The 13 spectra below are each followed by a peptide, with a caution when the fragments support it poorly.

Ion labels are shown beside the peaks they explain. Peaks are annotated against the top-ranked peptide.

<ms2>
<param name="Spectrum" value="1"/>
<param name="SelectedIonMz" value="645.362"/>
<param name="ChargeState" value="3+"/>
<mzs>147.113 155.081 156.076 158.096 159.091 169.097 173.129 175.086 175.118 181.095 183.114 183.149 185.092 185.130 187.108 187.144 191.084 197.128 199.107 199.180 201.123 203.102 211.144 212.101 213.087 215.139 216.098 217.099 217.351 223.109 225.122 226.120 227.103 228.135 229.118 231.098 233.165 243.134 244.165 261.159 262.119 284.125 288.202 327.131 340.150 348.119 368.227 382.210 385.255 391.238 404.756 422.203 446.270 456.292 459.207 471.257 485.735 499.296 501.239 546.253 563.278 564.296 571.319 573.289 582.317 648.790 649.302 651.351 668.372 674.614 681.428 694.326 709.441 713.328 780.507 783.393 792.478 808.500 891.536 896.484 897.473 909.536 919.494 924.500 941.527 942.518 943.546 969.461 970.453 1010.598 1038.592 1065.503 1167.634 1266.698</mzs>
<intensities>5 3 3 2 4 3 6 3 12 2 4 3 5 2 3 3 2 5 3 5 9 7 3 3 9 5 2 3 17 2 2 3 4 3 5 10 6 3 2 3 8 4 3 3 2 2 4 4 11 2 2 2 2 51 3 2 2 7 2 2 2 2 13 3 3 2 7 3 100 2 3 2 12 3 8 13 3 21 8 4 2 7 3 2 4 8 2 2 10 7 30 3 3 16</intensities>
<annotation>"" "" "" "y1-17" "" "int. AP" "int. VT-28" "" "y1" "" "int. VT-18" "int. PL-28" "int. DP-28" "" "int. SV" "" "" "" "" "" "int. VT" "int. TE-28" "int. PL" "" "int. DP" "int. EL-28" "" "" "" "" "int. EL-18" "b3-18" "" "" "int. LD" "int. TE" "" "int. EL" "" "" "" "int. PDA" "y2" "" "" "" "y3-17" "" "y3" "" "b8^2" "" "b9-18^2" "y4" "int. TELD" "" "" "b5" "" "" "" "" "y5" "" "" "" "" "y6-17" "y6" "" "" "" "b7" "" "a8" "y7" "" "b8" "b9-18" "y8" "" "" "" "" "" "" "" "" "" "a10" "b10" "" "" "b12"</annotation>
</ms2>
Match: VGSVRPLVTELDPDAPIR 0.98
Calculated mass: 1933.0633 Da; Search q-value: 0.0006; Taxon: Homo sapiens; Order not fixed by the main ion series: V1-R5, P6-L7, T9-E10

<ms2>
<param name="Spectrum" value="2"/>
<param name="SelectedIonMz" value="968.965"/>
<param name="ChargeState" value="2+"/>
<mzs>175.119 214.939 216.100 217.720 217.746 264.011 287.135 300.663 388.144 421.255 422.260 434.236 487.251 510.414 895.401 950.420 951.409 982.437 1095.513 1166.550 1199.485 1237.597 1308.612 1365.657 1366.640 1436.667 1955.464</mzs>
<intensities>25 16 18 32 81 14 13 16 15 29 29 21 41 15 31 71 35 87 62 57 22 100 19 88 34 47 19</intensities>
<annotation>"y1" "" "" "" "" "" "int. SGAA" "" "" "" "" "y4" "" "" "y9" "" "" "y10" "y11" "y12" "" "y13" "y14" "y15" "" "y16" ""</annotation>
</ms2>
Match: LGDSGAAGAAALSSASSETGTR 0.90
Calculated mass: 1935.9134 Da; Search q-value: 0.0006; Taxon: Homo sapiens; Order not fixed by the main ion series: L1-A6, S14-E18, T19-T21

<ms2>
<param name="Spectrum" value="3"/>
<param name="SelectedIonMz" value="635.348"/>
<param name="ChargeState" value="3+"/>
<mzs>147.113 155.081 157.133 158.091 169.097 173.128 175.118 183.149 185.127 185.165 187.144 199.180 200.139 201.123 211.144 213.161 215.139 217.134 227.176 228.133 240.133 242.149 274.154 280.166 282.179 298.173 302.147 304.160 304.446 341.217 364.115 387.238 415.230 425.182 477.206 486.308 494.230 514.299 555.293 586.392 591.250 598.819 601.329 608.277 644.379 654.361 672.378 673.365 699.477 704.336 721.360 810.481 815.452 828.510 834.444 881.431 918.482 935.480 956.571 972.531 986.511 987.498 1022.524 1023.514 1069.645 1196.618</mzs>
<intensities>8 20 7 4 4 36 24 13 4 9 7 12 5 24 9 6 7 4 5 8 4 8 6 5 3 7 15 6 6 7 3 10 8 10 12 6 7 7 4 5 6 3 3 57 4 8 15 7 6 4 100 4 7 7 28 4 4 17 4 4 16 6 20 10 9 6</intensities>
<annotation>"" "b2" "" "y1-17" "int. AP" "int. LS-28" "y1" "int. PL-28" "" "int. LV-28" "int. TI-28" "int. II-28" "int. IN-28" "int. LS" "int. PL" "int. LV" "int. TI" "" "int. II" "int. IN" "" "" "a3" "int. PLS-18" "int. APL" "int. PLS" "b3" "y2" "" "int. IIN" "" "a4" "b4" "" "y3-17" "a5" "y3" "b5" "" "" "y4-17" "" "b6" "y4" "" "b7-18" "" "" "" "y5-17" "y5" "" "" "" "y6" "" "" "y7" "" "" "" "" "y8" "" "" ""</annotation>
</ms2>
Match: GPFLVSAPLSTIINW(kyn)ER 0.90
Calculated mass: 1903.0203 Da; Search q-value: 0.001; Order not fixed by the main ion series: G1-P2, A7-L9

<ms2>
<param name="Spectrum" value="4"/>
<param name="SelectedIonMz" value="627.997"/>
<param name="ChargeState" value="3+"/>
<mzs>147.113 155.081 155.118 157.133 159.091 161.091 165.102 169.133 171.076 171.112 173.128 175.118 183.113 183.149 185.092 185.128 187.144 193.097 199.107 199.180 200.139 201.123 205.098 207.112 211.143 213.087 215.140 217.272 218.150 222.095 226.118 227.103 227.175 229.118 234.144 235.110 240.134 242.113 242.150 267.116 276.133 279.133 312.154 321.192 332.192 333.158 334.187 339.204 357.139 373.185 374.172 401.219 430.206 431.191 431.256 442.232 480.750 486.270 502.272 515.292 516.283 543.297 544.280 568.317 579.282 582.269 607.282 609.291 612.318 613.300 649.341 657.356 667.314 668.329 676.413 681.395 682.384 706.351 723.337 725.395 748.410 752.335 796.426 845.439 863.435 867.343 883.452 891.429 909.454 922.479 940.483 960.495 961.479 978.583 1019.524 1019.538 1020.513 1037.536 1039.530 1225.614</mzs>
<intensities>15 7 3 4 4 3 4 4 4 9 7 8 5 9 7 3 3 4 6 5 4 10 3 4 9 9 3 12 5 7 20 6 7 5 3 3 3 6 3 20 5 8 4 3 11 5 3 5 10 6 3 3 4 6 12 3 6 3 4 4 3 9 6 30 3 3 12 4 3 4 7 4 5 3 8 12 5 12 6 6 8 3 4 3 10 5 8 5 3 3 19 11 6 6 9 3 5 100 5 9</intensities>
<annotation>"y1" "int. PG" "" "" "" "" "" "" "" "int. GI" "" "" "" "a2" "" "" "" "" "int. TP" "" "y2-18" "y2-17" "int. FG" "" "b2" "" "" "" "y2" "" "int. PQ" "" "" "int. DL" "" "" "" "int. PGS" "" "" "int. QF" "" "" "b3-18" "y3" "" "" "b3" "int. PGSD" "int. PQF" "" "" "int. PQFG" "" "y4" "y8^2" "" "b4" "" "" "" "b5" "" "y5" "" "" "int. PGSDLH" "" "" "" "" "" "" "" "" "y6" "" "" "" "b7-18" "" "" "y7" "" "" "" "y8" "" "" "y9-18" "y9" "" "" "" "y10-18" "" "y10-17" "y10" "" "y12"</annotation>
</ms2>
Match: LPQFGISTPGSDLHVNAK via the M+1 peak 0.55 / something unlisted 0.45

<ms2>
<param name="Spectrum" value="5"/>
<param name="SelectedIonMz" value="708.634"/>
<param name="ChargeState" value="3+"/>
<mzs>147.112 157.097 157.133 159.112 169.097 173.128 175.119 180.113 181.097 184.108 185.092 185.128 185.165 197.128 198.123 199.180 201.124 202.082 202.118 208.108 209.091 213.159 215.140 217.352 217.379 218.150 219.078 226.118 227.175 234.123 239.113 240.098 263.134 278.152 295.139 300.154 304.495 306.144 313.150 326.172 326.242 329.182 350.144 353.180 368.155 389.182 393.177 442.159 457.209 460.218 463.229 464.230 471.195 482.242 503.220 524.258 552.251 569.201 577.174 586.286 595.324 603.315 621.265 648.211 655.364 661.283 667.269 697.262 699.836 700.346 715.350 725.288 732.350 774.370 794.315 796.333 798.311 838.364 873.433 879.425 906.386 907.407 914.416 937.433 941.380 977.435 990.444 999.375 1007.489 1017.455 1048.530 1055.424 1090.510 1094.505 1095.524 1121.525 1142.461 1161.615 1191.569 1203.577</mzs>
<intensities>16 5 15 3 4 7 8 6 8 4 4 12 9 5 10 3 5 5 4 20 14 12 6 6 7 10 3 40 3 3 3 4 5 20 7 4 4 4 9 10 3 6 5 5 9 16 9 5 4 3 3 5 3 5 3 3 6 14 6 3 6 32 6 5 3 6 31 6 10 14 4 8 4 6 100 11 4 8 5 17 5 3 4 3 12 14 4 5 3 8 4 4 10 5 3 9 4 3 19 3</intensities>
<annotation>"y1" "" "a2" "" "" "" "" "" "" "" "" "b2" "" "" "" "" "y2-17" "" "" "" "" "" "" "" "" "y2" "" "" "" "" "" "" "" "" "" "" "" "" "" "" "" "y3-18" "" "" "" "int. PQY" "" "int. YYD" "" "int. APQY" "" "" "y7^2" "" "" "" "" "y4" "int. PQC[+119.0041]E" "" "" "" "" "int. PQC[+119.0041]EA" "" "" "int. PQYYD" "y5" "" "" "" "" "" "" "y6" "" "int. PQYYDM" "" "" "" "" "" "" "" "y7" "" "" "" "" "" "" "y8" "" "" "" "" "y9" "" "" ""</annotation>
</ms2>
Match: IAPQYYDMSNFPQC[+119.0041]EAK 0.40 / something unlisted 0.60

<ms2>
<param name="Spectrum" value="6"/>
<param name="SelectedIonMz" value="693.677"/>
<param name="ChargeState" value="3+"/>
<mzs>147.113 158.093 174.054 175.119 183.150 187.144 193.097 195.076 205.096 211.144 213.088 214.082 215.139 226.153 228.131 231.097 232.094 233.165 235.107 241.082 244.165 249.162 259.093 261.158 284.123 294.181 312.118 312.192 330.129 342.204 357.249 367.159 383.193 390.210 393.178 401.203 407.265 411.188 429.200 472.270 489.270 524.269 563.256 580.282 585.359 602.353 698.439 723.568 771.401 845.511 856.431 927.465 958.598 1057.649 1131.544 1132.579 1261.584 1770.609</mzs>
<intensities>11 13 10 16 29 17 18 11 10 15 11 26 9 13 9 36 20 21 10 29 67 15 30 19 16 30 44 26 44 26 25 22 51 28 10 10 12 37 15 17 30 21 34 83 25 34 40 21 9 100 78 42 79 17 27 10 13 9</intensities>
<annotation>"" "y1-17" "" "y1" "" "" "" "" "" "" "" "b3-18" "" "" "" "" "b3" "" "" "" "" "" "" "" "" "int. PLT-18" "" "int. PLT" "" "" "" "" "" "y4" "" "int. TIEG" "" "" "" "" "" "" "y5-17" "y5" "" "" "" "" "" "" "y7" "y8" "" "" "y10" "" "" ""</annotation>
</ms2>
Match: SSGYPLTIEGFAYLW(kyn)SGAR 0.40 / something unlisted 0.60

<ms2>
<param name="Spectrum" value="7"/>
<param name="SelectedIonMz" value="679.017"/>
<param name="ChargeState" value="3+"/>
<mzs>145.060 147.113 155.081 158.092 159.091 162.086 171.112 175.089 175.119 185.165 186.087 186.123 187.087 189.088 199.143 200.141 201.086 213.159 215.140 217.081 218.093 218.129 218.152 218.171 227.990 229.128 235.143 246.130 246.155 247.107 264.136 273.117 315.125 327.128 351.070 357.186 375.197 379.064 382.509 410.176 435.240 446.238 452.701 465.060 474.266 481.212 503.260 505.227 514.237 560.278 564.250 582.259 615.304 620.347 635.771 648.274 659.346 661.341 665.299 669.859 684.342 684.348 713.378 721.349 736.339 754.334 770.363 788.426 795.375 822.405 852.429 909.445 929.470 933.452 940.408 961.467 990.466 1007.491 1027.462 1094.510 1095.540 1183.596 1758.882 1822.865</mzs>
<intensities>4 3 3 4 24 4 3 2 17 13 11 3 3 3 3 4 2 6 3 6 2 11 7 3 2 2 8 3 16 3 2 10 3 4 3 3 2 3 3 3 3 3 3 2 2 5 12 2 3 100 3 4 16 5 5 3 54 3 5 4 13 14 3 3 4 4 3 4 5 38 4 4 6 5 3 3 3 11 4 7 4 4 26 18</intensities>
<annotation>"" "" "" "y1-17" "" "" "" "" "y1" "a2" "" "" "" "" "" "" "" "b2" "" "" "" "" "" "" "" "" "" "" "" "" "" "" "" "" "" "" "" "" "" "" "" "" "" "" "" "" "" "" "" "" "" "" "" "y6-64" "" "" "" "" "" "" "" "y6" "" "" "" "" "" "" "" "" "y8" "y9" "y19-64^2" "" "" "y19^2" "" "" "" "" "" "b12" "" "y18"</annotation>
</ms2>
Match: IVAERPGTNSTGPAPM(ox)APPR 0.40 / something unlisted 0.60

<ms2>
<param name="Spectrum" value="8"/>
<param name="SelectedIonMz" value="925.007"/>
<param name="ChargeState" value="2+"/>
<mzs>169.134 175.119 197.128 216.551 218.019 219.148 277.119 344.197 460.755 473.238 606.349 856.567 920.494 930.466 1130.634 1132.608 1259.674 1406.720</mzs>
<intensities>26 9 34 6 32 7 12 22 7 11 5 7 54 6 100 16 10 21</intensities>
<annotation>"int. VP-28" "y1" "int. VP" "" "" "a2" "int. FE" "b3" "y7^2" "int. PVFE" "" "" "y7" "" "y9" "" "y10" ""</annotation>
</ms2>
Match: FVPVFEPLPPQYFIR 0.90
Calculated mass: 1847.9974 Da; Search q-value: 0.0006; Taxon: Homo sapiens; Order not fixed by the main ion series: F1-P3, V4-F5, P7-L8, P9-I14

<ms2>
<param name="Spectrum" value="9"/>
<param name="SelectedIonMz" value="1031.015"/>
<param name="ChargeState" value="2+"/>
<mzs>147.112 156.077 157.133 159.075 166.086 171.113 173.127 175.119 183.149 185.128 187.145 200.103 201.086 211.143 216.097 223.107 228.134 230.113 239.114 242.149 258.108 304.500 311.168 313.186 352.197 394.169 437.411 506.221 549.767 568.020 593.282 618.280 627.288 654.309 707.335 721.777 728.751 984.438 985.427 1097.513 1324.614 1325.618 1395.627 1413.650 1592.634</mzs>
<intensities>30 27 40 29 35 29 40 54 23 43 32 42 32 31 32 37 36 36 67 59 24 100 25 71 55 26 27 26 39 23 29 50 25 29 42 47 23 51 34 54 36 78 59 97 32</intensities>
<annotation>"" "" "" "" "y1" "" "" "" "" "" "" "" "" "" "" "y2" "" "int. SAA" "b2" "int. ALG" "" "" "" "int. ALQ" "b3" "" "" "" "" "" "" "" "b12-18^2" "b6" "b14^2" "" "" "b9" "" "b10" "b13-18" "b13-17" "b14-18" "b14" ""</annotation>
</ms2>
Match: THISSQNSELSSAALQALGF 0.90
Calculated mass: 2060.0174 Da; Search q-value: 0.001; Taxon: Homo sapiens; Order not fixed by the main ion series: T1-H2, S4-Q6, N7-E9, S11-A14, L15-L18

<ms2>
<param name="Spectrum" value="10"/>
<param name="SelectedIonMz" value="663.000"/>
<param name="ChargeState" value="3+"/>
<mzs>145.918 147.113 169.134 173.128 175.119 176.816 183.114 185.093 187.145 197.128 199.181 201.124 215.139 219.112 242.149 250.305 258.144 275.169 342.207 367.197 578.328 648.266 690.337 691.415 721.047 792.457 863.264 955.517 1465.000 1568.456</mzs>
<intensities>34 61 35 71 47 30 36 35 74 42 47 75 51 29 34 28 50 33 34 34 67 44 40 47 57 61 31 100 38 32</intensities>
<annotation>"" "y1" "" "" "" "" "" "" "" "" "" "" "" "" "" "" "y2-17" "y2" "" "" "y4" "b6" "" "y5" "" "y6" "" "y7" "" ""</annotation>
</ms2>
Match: DGQM(ox)LSPSSLYTIW(kyn)LQK 0.40 / something unlisted 0.60

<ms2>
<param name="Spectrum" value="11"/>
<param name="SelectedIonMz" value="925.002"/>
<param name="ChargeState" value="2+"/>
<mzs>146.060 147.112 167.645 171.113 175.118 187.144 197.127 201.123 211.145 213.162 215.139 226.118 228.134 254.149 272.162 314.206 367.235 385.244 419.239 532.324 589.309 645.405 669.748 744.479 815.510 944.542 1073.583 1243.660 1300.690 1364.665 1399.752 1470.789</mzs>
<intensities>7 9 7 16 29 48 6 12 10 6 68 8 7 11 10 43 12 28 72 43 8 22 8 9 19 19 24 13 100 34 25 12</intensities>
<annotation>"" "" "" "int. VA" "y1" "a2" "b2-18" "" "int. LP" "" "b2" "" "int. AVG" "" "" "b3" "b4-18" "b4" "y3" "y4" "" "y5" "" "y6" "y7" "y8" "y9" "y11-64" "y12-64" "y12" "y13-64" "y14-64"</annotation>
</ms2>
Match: TIVAVGSM(ox)EEAVILPFR via the M+1 peak 0.99
Calculated mass: 1846.9863 Da; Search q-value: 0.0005; Taxon: Homo sapiens; Order not fixed by the main ion series: T1-I2, G6-M8, P15-F16

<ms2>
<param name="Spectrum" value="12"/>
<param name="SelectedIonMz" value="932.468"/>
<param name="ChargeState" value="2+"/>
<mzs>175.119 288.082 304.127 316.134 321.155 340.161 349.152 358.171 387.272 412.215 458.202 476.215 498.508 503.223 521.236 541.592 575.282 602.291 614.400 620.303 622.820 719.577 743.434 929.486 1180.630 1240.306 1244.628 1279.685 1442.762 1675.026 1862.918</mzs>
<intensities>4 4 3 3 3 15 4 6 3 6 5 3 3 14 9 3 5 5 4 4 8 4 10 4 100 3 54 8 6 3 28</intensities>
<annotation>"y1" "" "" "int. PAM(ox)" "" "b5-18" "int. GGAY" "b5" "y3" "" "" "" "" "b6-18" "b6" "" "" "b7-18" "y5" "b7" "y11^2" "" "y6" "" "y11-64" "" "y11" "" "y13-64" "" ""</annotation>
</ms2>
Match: TAGGAYVPAM(ox)ADENIIVR 0.90
Calculated mass: 1862.9196 Da; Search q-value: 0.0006; Taxon: Homo sapiens; Order not fixed by the main ion series: T1-A5, P8-D12, N14-I15, I16-V17

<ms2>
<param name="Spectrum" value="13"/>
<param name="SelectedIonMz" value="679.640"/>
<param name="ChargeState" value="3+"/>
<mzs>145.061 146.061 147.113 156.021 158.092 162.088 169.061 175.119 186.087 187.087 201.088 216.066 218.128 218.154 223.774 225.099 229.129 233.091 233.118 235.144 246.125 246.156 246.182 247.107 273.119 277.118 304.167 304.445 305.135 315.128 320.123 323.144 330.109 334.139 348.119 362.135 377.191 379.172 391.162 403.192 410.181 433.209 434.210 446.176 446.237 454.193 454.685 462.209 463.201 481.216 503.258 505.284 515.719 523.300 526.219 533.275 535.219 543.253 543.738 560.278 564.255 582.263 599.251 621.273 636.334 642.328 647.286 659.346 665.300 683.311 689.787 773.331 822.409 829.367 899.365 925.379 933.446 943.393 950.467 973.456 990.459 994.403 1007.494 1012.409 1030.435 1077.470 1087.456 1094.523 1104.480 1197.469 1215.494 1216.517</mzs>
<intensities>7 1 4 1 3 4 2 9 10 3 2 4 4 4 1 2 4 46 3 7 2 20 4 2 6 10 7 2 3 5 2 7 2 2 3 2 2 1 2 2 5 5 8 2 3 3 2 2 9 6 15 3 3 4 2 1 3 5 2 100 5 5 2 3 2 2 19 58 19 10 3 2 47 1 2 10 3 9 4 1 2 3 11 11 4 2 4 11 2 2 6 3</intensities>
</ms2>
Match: unknown

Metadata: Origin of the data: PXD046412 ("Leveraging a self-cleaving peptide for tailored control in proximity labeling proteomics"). Origin (species): Homo sapiens. The study tests a T2A self-cleaving peptide and a non-cleavable mutant as matched controls for TurboID proximity labeling, so that the protein of interest is present in both experimental and control setups. It is applied to find interactors of the glucocorticoid receptor and the SARS-CoV-2 nucleocapsid and NSP7 proteins in doxycycline-inducible human cells. Protease for the digest: trypsin. Instrument used: Q Exactive HF. Fragment m/z values are singly charged equivalents where a charge could be assigned, and as recorded otherwise.